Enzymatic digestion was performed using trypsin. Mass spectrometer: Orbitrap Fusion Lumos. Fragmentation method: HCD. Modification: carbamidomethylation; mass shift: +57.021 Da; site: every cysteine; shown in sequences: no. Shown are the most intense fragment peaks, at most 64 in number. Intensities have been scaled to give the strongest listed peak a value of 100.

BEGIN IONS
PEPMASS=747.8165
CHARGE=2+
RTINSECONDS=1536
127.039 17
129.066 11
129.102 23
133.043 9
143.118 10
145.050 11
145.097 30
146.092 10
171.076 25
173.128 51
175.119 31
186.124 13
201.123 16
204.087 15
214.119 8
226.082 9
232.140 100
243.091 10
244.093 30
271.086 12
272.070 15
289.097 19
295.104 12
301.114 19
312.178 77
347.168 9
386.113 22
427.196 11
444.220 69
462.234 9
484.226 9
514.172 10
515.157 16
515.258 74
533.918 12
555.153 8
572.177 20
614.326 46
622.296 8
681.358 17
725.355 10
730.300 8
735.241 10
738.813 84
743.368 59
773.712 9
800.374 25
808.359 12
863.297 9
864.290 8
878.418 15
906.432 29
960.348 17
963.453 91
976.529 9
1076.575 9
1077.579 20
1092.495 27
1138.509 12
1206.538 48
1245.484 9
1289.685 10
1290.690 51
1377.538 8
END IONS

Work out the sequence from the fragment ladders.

The precursor, m/z 747.8165 with charge state 2+, has neutral mass 1493.618 Da.

y-ion series, C-terminus onward, starting at 19.018 (water plus a proton):
y1 175.119: +156.101 = R
y2 232.140: +57.021 = G
y3 347.168: +115.028 = D
y4 444.220: +97.052 = P
y5 515.258: +71.038 = A
y6 614.326: +99.068 = V
y7 743.368: +129.042 = E
y8 906.432: +163.064 = Y
y9 963.453: +57.021 = G
y10 1092.495: +129.042 = E
y11 1206.538: +114.043 = N
Subtracting the last y ion from MH+: 288.09 = a gap, perhaps C(+57.02) + Q

That gives <gap 288.09>NEGYEVAPDGR; these steps do not settle the rest.

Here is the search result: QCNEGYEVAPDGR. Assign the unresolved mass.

Gap 288.09 -> QC[Carbamidomethyl] (288.089)
The peptide's calculated mass is 1493.621 Da.

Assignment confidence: 99%
Peak assignments: 232.140 y2, 963.453 y9, 738.813 parent-H2O^2+, 515.258 y5, 444.220 y4, 743.368 y7, 1206.538 y11, 614.326 y6, 175.119 y1, 244.093 internal NE, 906.432 y8, 1092.495 y10, 386.113 b3-NH3, 572.177 b5-NH3, 301.114 internal NEG, 289.097 b2, 515.157 b4-NH3, 272.070 b2-NH3, 271.086 b2-H2O, 427.196 y4-NH3, 725.355 y7-H2O, 735.241 b6-NH3, 514.172 b4-H2O, 863.297 b7-H2O, 1245.484 b11-H2O, 347.168 y3, 133.043 immonium C(cam), 226.082 internal NE-H2O, 864.290 b7-NH3